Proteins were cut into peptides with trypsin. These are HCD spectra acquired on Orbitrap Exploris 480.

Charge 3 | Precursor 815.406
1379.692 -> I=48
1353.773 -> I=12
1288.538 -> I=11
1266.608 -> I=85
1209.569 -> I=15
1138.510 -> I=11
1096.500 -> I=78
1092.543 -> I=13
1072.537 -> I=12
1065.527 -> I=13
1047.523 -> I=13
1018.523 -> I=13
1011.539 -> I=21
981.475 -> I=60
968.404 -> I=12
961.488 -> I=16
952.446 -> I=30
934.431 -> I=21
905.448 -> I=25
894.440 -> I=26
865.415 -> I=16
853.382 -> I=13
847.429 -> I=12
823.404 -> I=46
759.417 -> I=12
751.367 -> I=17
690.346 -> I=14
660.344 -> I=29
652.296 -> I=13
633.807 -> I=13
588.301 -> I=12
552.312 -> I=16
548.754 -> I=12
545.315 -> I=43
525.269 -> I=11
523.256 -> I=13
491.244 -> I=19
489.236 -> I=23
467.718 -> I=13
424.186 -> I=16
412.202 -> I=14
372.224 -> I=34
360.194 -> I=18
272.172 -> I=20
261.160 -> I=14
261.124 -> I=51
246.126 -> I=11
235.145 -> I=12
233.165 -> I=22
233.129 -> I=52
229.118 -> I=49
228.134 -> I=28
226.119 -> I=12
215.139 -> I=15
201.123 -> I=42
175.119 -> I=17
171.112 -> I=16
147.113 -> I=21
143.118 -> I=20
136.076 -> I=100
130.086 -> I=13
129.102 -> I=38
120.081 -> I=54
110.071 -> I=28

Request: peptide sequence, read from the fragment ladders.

The precursor ion (m/z 815.406, charge 3+) has a neutral mass of 2443.196 Da.

y ladder from the C-terminus, baseline water + proton = 19.018:
y1 147.113: +128.095 = K
y? 545.315: +398.202 = an unread stretch
y? 660.344: +115.029 = D
y? 823.404: +163.060 = Y
y? 894.440: +71.036 = A
y? 981.475: +87.035 = S
y? 1096.500: +115.025 = D
y? 1266.608: +170.108 = tentatively A + V, or G + L/I, order unknown
y? 1379.692: +113.084 = L/I
Last y -> MH+ (whole peptide): 1064.51 = an unread stretch

b fragments, read from the N-terminus, starting with one proton (1.007):
b2 261.124: +260.117 = tentatively L/I + M(+15.99), or P + Y, order unknown
b3 424.186: +163.062 = Y
b4 523.256: +99.070 = V
b5 652.296: +129.040 = E
b6 751.367: +99.071 = V
b7 865.415: +114.048 = N
b8 952.446: +87.031 = S
b9 1065.527: +113.081 = L/I

What the steps support is <gap 260.117>YVEVNSLL<gap 170.108>DSAYD<gap 398.202>K; they leave the rest open. Read L as L or I.

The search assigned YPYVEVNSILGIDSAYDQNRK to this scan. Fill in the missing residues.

YP weighs 260.116, for the gap of 260.117.
GI weighs 170.106, for the gap of 170.108.
QNR weighs 398.203, for the gap of 398.202.
Whole peptide: calculated 2443.202 Da, measured 2443.196.

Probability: 95%
Other possibilities: PYYVEVNSILGIDSAYDQNRK (prob. 5%)
Peak identities (first sequence): y(1) +K 147.113, y(4) +QNR 545.315, y(5) +D 660.344, y(6) +Y 823.404, y(6)^2+ 412.202, y(7) +A 894.440, y(8) +S 981.475, y(8)^2+ 491.244, y(9) +D 1096.500, y(9)^2+ 548.754, y(11) +GI 1266.608, y(11)^2+ 633.807, y(12) +L 1379.692, y(12)^2+ 690.346, y(15)^2+ +NSI 847.429, y(17)^2+ +EV 961.488, y(19)^2+ +YV 1092.543, b(2) +YP 261.124, b(3) +Y 424.186, b(4) +V 523.256, b(5) +E 652.296, b(6) +V 751.367, b(7) +N 865.415, b(8) +S 952.446, b(9) +I 1065.527, y(1)-H2O 129.102, y(1)-NH3 130.086, b(8)-H2O 934.431, b(9)-H2O 1047.523, a(2) 233.129, LG-CO internal 143.118, LG internal 171.112, SI internal 201.123, VE internal 229.118, PYV internal 360.194, PYVE internal 489.236, PYVEV internal 588.301, imm Y 136.076